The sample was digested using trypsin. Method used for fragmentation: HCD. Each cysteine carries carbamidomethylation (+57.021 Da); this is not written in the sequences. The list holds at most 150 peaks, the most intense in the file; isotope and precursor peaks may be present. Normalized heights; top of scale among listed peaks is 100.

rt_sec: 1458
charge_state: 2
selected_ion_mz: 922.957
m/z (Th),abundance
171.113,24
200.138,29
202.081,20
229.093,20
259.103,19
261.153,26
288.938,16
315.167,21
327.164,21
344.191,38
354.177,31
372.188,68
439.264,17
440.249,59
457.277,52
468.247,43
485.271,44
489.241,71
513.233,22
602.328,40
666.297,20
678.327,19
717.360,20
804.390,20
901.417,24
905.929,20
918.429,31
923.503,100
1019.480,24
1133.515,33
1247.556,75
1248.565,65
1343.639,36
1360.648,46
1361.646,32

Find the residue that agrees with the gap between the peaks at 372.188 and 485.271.
The observed gap, 113.083, agrees with the residue mass of leucine or isoleucine (L/I), 113.084.

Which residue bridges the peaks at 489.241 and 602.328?
The spacing of 113.087 matches leucine or isoleucine (L/I), whose residue mass is 113.084.

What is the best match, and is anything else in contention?
LGSNIINNTNSDINNNK (99%)

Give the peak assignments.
{"261.153": "y2", "489.241": "y4", "602.328": "y5", "717.360": "y6", "804.390": "y7", "918.429": "y8", "1019.480": "y9", "1133.515": "y10", "1247.556": "y11", "1360.648": "y12", "171.113": "b2", "372.188": "b4", "485.271": "b5", "901.417": "y8-NH3", "1343.639": "y12-NH3", "354.177": "b4-H2O", "468.247": "b5-NH3", "344.191": "a4", "457.277": "a5", "202.081": "int. SN", "229.093": "int. NN", "259.103": "int. GSN", "315.167": "int. SNI", "1248.565": "y11 M+1", "1361.646": "y12 M+1"}

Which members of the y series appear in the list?
y2, y4, y5, y6, y7, y8, y9, y10, y11 and y12.

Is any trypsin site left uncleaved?
No.